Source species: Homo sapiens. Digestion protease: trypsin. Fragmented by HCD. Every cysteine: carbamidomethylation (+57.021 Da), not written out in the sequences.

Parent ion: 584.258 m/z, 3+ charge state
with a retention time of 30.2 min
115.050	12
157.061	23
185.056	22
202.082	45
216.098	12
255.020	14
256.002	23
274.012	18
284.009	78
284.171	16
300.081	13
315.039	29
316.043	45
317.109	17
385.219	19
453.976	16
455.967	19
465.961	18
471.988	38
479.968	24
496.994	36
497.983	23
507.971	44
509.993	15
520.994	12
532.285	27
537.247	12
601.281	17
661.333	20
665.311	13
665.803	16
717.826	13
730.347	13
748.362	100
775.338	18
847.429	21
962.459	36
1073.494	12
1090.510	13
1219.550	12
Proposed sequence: SNDSQQ[Deamidated]QDVSEFTHK
Match probability: 65%
Other candidates: SNDSQ[Deamidated]QQDVSEFTHK, probability 25%; SNDSQQQ[Deamidated]DVSEFTHK, probability 5%
Protein match: Ubiquitin carboxyl-terminal hydrolase 25 (USP25, Q9UHP3)
Position in protein: 255-269
Fragment annotation under the best match:
b2-NH3	185.056
b2	202.082
internal-SQ	216.098
y2	284.171
b3-NH3	300.081
b3	317.109
y3	385.219
y4	532.285
y9-NH3++	537.247
y10-H2O++	601.281
y5	661.333
y11-H2O++	665.311
y11-NH3++	665.803
y12++	717.826
y6-H2O	730.347
y6	748.362
y13++	775.338
y7	847.429
y8	962.459
y9-NH3	1073.494
y9	1090.510
y10	1219.550